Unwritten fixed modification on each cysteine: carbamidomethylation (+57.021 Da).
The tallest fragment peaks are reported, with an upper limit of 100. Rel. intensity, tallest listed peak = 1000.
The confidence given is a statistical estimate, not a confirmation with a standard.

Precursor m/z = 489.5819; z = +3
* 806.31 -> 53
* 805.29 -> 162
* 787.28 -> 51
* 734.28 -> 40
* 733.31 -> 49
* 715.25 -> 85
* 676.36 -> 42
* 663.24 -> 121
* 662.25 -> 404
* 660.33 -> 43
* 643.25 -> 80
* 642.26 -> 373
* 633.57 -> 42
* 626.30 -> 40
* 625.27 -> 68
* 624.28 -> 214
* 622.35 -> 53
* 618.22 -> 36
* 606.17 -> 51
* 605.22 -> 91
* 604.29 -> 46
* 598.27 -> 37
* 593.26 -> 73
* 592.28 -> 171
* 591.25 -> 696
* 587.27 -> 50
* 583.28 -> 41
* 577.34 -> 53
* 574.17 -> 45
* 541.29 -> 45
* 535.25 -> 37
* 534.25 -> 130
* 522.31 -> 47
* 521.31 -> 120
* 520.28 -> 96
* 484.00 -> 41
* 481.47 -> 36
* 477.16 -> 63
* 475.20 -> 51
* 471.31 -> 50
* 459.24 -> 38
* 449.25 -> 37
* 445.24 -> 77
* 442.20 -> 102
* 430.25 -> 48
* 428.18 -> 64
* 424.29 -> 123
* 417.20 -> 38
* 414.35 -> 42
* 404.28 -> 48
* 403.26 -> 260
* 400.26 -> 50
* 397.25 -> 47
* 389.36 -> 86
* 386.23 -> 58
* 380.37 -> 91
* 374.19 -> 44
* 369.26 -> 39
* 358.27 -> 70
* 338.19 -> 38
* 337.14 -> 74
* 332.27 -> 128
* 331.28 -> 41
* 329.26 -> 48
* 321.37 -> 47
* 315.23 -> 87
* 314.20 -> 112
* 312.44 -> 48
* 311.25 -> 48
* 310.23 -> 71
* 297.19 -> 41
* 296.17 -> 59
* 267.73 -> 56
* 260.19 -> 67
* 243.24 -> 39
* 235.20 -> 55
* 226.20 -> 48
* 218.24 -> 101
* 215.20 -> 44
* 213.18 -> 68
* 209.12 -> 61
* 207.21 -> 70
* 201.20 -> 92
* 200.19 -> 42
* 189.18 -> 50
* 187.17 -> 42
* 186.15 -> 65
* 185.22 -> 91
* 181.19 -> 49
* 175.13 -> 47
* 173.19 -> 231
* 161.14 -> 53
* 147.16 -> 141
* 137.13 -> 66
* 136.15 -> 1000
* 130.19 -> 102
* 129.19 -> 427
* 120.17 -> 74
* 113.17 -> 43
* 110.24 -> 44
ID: SLKPDTYAGMANAK 99%
Observed mass: 1465.724 Da
Stretches of unproven order: S1-L2
Labelled peaks: 129.19 -> y1-H2O, 136.15 -> Y immonium, 147.16 -> y1, 173.19 -> a2, 201.20 -> b2, 218.24 -> y2, 314.20 -> y3-H2O, 329.26 -> b3, 332.27 -> y3, 403.26 -> y4, 404.28 -> y4 M+1, 521.31 -> y10^2, 534.25 -> y5, 535.25 -> y5 M+1, 541.29 -> b5, 591.25 -> y6, 592.28 -> y6 M+1, 624.28 -> b6-H2O, 625.27 -> b6-H2O M+1, 642.26 -> b6, 643.25 -> b6 M+1, 662.25 -> y7, 663.24 -> y7 M+1, 805.29 -> b7, 806.31 -> b7 M+1

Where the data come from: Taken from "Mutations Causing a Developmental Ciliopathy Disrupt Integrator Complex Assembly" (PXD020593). Species listed for the study: Drosophila melanogaster and Homo sapiens. The sample: strain: S2. Peptides were produced with trypsin as the protease. Mass spectrometer used: Orbitrap Fusion. Fragment masses are of low resolution, good to about 0.5 m/z.